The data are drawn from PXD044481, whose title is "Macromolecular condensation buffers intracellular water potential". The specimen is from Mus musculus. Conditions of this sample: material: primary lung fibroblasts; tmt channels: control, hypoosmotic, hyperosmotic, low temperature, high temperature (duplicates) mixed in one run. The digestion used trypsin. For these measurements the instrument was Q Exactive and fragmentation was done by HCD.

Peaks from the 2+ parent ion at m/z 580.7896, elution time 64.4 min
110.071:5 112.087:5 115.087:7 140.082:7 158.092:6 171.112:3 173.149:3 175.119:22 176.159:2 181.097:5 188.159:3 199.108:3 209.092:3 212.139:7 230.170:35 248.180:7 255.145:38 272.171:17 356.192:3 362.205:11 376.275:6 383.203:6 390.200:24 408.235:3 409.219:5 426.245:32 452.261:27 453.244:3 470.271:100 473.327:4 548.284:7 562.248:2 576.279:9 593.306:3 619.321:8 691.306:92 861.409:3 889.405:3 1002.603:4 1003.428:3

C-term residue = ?
That is arginine (R).

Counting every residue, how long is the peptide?
It contains 7 residues.

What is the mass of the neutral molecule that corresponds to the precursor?
From (m/z − 1.00728) × 2 we get 1159.565 Da.

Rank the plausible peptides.
[TMT6plex]-C[Carbamidomethyl]WDPTPR (almost certain, 99%)

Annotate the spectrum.
mz,ion
112.09,imm(R-NH3)
158.09,y1-NH3+
171.11,internal PT-CO
175.12,y1+
181.10,internal PT-H2O
199.11,internal PT
230.17,tag ion
255.15,y2-NH3+
272.17,y2+
356.19,y3-NH3+
362.21,a1+
390.20,b1+
452.26,y4-H2O+
453.24,y4-NH3+
470.27,y4+
548.28,a2+
576.28,b2+
691.31,b3+
861.41,a5+
889.41,b5+

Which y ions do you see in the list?
y1, y2 and y4.

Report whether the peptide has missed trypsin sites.
None present.

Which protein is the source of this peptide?
Segment polarity protein dishevelled homolog DVL-1 (Dvl1, P51141), residues 338 to 344.